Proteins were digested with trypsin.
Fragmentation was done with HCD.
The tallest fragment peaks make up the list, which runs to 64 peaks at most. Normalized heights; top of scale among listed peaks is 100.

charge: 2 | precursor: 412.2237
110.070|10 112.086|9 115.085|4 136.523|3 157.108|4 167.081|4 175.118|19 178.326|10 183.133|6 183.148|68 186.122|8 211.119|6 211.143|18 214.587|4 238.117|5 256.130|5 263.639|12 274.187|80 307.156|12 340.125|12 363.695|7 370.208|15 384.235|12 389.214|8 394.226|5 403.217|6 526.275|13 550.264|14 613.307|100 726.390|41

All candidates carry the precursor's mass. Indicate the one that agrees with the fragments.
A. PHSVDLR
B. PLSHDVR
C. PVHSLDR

The answer is PLSHDVR, option B. Per candidate, the matched b and y ions number 3 for A, 11 for B and 3 for C.

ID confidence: 99%
Explained peaks: Imm-H = 110.070; Imm-R-NH3 = 112.086; y1-H2O = 157.108; y1 = 175.118; a2 = 183.148; b2 = 211.143; y4++ = 263.639; y2 = 274.187; y5++ = 307.156; SHD internal = 340.125; y6++ = 363.695; y3 = 389.214; precursor-H2O++ = 403.217; y4 = 526.275; b5 = 550.264; y5 = 613.307; y6 = 726.390